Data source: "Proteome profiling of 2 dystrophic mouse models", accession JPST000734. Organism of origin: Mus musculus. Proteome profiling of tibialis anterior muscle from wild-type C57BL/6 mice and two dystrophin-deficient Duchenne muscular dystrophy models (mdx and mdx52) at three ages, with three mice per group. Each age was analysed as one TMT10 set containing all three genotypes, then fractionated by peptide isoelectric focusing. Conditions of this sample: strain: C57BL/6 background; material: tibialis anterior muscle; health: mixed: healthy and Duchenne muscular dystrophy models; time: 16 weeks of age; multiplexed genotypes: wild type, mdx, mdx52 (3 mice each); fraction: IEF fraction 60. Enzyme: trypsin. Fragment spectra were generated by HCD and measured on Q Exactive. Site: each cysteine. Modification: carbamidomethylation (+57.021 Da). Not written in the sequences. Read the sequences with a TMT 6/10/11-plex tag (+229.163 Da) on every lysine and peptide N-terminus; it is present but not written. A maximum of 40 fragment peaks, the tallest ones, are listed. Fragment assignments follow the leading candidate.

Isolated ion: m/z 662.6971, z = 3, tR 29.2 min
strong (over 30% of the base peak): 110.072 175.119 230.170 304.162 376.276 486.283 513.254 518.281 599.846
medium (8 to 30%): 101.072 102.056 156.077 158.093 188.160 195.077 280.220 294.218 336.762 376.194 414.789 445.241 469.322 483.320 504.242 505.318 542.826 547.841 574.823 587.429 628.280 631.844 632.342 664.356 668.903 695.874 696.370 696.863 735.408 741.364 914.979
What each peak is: immonium Q at 101.072 | immonium E at 102.056 | y1-NH3 at 158.093 | y1 at 175.119 | whole tag at 230.170 | b1(2+) at 294.218 | b3(2+) at 414.789 | b1 at 587.429
Proposed sequence: KLQQEM[Dioxidation]DSLTFR (25%)
Neutral mass: 1985.069 Da